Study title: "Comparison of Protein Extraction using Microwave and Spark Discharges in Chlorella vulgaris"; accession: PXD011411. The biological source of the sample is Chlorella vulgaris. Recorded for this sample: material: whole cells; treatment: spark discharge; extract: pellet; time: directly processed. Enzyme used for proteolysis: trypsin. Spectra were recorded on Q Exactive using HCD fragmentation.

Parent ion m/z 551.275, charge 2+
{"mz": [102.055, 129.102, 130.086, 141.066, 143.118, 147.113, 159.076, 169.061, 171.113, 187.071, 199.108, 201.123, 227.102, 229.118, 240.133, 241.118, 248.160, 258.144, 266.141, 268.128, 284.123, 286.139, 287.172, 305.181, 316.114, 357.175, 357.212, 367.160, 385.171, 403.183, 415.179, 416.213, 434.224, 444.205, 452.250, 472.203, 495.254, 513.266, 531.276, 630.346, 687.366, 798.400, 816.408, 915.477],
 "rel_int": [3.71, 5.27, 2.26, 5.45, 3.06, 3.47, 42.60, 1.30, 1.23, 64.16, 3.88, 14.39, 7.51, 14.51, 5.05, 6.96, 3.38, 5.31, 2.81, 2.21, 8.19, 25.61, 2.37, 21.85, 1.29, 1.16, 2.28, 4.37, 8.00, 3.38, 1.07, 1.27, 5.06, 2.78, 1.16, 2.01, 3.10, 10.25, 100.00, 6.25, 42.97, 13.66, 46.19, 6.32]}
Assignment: DAVEGVPEGTK (99%)
Modifications: none
Elemental formula: C46H76N12O19
Calculated mass: 1100.5350 Da
Explained intensity: 94%
Protein's organism: Chlorella vulgaris
Measured neutral mass: 1100.535 Da
Stretches of unproven order: D1-A2
Fragment assignments:
immonium E	102.055
y1-H2O	129.102
y1-NH3	130.086
int AV-CO	143.118
y1	147.113
a2	159.076
b2-H2O	169.061
int AV	171.113
b2	187.071
int PE-CO	199.108
int VE-CO	201.123
int PE	227.102
int VE	229.118
y2	248.160
a3	258.144
y5++	266.141
b3-H2O	268.128
int PEG	284.123
b3	286.139
y3-H2O	287.172
y3	305.181
int AVEG	357.175
int PEGT	385.171
b4	415.179
y4-H2O	416.213
y4	434.224
a5	444.205
b5	472.203
y5-H2O	513.266
y5	531.276
y6	630.346
y7	687.366
y8-H2O	798.400
y8	816.408
y9	915.477